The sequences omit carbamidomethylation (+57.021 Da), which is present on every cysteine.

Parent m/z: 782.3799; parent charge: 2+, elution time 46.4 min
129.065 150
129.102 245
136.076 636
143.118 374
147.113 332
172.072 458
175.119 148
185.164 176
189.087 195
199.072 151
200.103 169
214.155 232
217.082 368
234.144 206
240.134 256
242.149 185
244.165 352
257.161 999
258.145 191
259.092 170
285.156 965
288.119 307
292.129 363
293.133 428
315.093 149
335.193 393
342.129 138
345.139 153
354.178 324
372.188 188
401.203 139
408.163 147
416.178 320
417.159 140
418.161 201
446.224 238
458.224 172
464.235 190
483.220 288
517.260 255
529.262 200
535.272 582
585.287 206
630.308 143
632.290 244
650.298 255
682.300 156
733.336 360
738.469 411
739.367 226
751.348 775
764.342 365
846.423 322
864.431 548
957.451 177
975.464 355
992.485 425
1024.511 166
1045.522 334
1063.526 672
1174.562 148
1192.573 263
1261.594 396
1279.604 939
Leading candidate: [Carbamyl]-AGISEAQLTDAETSK
How sure: 99%
Chemical formula: C63H106N18O28
Monoisotopic mass: 1562.7424 Da
Precursor error: +1.8 ppm
Matched intensity: 72%
Backbone bonds with an ion: 13 of 14
From protein: Actin nucleation-promoting factor WAS (WAS, P42768)
Location: 274-288
Measured neutral mass: 1562.745 Da
Ion assignments: y1-H2O at 129.102 | y1 at 147.113 | b2 at 172.072 | int. TS at 189.087 | int. SE-H2O at 199.072 | int. AQ at 200.103 | int. QL-CO at 214.155 | int. SE at 217.082 | y2 at 234.144 | int. GIS-H2O at 240.134 | int. QL at 242.149 | a3 at 257.161 | int. GIS at 258.145 | b3 at 285.156 | int. SEA at 288.119 | y3 at 335.193 | b4-H2O at 354.178 | b4 at 372.188 | int. ISEA at 401.203 | int. SEAQ at 416.178 | int. TDAE at 417.159 | y4-H2O at 446.224 | int. QLTD at 458.224 | y4 at 464.235 | b5-H2O at 483.220 | y5-H2O at 517.260 | y5 at 535.272 | y6-H2O at 632.290 | y6 at 650.298 | y7-H2O at 733.336 | y7 at 751.348 | y8-H2O at 846.423 | y8 at 864.431 | y9-NH3 at 975.464 | y9 at 992.485 | y10-H2O at 1045.522 | y10 at 1063.526 | y11-H2O at 1174.562 | y11 at 1192.573 | y12-H2O at 1261.594 | y12 at 1279.604

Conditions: Source species: Homo sapiens. Experimental condition: clinical group: histologically normal; time: adult; material: CD4+ T cells; extract: basic reversed-phase peptide fractionation; method: basic reversed-phase fractionation, LTQ Orbitrap Elite; fraction: 10. Digestion was done with trypsin. Fragmentation | HCD.